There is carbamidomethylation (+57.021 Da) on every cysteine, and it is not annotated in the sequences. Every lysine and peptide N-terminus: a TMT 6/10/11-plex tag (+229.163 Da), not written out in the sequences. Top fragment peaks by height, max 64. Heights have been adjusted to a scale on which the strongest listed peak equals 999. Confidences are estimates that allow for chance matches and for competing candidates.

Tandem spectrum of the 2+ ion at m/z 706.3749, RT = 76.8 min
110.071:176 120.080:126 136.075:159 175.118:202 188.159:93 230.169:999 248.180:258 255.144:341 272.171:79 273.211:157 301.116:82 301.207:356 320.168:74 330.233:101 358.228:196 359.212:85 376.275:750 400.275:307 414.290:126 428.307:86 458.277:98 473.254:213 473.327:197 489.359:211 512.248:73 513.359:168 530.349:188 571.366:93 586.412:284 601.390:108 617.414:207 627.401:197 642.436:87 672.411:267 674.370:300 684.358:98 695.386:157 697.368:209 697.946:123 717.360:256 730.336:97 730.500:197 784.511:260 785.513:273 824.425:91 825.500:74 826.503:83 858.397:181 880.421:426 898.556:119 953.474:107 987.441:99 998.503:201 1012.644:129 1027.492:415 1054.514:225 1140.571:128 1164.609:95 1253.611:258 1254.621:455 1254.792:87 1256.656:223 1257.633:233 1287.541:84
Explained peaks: y1 at 175.118, y2 at 272.171, y5 at 695.386, y6 at 824.425, y7 at 953.474, y8 at 1054.514, b1 at 358.228, b4 at 717.360, b5 at 880.421, b6 at 1027.492, b7 at 1140.571, y2-NH3 at 255.144, a1 at 330.233, prec-H2O++ at 697.368, F immonium at 120.080, Y immonium at 136.075, intact tag at 230.169
Sequences that fit: {"QTEEYFLPR": "firm"}
Theoretical neutral mass: 1410.7346 Da
Intensity explained: 33%
Backbone bonds with an ion: 8 of 8
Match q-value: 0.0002
Source protein: Glutamine-dependent NAD(+) synthetase (NADSYN1, A0ABI7W2E5)
Position in protein: 137-145
Species: Felis catus
Observed mass: 1410.735 Da
Further peaks fit a co-eluting peptide: AVLNPTPIK (2+), giving y1 at 376.275, b2 at 400.275, y2 at 489.359, b3 at 513.359, y3 at 586.412, b4 at 627.401, y5 at 784.511, b6 at 825.500, y6 at 898.556

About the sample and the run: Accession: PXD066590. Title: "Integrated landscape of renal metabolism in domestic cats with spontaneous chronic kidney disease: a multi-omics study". Species of origin: Felis catus. Sample conditions: material: kidney cortex. enzyme=trypsin. Mass spectrometer used: Orbitrap Fusion Lumos.